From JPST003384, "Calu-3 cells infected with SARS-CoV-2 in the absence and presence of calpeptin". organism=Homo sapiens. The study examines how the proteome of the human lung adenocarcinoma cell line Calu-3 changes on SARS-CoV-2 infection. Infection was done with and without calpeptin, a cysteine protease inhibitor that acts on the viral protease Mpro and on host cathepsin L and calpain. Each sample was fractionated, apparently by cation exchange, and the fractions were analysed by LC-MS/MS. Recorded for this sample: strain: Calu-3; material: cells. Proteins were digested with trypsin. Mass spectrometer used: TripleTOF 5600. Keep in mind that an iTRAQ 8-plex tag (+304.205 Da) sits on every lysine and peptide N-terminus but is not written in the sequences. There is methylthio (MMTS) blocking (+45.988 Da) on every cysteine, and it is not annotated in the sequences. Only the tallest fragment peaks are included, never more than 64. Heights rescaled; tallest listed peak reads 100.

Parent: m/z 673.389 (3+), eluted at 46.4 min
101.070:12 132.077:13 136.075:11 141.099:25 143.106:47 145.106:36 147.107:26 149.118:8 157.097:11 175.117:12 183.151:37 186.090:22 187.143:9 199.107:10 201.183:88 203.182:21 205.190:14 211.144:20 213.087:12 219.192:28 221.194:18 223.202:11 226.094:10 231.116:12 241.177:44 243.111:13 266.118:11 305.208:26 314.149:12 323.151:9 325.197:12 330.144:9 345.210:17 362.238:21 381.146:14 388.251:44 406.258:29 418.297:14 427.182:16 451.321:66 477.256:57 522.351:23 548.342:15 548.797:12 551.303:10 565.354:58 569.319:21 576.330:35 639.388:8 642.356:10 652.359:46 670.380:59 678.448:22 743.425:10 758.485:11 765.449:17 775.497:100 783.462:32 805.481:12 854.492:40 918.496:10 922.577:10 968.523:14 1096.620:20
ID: TYTIANQFPLNK
P(correct): 99%
Also possible: nothing close
Elemental formula: C79[13C]14H148N22[15N]2O25
Bonds covered: 11 of 11
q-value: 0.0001
Source protein: Phenylalanine--tRNA ligase beta subunit (FARSB, Q9NSD9)
Residues: 384-395
Taxon: Homo sapiens
Residues the ladder does not order: none
Assigned peaks:
| m/z | ion |
|---|---|
| 101.070 | imm(Q) |
| 136.075 | imm(Y) |
| 388.251 | y4 2+ |
| 406.258 | b1 |
| 451.321 | y1 |
| 548.342 | y2-NH3 |
| 551.303 | b2-H2O |
| 565.354 | y2 |
| 569.319 | b2 |
| 652.359 | b3-H2O |
| 670.380 | b3 |
| 678.448 | y3 |
| 758.485 | y4-NH3 |
| 765.449 | b4-H2O |
| 775.497 | y4 |
| 783.462 | b4 |
| 854.492 | b5 |
| 922.577 | y5 |
| 968.523 | b6 |